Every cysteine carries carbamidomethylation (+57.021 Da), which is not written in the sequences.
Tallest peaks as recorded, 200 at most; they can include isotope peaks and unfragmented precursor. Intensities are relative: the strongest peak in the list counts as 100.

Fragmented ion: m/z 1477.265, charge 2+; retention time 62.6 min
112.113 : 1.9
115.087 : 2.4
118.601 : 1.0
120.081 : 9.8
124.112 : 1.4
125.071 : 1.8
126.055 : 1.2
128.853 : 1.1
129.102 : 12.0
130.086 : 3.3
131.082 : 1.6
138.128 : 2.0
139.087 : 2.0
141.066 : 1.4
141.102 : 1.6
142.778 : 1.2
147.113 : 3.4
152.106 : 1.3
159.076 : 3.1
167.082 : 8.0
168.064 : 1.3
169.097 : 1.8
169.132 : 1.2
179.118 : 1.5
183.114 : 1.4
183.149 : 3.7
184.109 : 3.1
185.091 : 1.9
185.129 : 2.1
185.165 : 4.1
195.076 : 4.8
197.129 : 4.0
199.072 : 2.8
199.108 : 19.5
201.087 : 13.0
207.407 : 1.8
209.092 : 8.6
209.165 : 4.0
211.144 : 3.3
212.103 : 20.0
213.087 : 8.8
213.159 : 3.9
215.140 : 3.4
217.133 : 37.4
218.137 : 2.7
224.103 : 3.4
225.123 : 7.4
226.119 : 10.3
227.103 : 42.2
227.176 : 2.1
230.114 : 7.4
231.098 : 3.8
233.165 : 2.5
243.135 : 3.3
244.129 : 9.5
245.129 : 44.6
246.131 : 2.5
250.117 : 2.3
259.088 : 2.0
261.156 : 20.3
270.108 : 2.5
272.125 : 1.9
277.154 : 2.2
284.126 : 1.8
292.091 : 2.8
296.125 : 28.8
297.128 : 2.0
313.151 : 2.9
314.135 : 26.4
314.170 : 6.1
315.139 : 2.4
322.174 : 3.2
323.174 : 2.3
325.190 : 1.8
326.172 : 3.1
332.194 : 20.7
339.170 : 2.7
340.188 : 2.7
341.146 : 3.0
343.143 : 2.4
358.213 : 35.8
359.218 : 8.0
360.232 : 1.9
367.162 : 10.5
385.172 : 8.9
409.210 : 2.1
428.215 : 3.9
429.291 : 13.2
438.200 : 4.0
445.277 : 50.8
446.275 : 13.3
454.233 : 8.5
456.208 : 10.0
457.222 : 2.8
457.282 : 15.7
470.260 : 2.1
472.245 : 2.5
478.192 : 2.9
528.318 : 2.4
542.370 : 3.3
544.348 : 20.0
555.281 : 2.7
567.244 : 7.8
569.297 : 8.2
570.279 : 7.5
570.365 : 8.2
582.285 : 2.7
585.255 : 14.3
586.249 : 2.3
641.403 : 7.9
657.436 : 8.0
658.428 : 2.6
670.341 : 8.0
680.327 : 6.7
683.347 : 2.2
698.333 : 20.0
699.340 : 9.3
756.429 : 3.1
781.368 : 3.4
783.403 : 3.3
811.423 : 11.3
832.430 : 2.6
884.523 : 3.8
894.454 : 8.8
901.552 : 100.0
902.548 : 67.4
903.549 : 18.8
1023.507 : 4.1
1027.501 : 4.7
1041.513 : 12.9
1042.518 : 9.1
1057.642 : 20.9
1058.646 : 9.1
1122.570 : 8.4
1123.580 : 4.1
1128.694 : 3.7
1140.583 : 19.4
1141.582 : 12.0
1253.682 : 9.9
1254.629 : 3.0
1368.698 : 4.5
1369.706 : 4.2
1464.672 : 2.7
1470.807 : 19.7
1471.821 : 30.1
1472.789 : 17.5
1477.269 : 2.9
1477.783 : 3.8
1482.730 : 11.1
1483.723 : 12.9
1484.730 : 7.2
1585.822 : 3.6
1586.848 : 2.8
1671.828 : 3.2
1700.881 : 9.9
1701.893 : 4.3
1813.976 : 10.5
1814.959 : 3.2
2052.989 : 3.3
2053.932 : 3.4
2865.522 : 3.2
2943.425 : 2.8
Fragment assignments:
147.113: y1
261.156: y2
332.194: y3
445.277: y4
544.348: y5
657.436: y6
901.552: y8
1057.642: y10
1128.694: y11
1470.807: y14
1585.822: y15
1700.881: y16
1813.976: y17
211.144: b2
340.188: b3
569.297: b6
698.333: b7
811.423: b8
1041.513: b10
1140.583: b11
1253.682: b12
1368.698: b13
1483.723: b14
2052.989: b20
129.102: y1-H2O
130.086: y1-NH3
244.129: y2-NH3
884.523: y8-NH3
322.174: b3-H2O
409.210: b4-H2O
680.327: b7-H2O
894.454: b9-H2O
1023.507: b10-H2O
1122.570: b11-H2O
183.149: a2
670.341: a7
1477.269: parent 2+
131.082: SA-CO internal
141.066: SA-H2O internal
159.076: SA internal
184.109: PN-CO internal
185.091: DP-CO internal
185.129: LA internal
185.165: VL-CO internal
197.129: VP internal
199.108: PE-CO internal
201.087: AE internal
209.092: PE-H2O internal
212.103: PN internal
213.087: DP internal
213.159: VL internal
215.140: LT internal
217.133: PF-CO internal
225.123: EL-H2O internal
227.103: PE internal
230.114: SAA internal
231.098: TE internal
243.135: EL internal
245.129: PF internal
272.125: AAE internal
296.125: PES-H2O internal
314.135: PES internal
314.170: AEL internal
325.190: AGVP internal
343.143: PNM internal
358.213: PFL internal
360.232: FLV internal
385.172: PESA internal
456.208: PESAA internal
457.282: VPFL internal
570.365: PFLVL internal
585.255: PESAAE internal
641.403: PFLVLA internal
120.081: F immonium
218.137: PF-CO internal isotope
246.131: PF internal isotope
297.128: PES-H2O internal isotope
315.139: PES internal isotope
359.218: PFL internal isotope
699.340: b7 isotope
902.548: y8 isotope
903.549: y8 2nd isotope
1042.518: b10 isotope
1058.646: y10 isotope
1123.580: b11-H2O isotope
1141.582: b11 isotope
1369.706: b13 isotope
1471.821: y14 isotope
1477.783: parent 2+ isotope
1484.730: b14 isotope
1701.893: y16 isotope
Best hit: LPESAAELTEVLN(+0.98)DPNMAGVPFLVLANK, fairly high
Modifications: deamidation on N13
Monoisotopic mass: 2952.5154 Da
Matched intensity: 81%
Protein match: ADP-ribosylation factor-like protein 11 (ARL11, Q969Q4)
Location: 96-123
Taxon: Homo sapiens

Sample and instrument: Source species: Homo sapiens. Digestion enzyme: trypsin. Note that fragmentation was by HCD.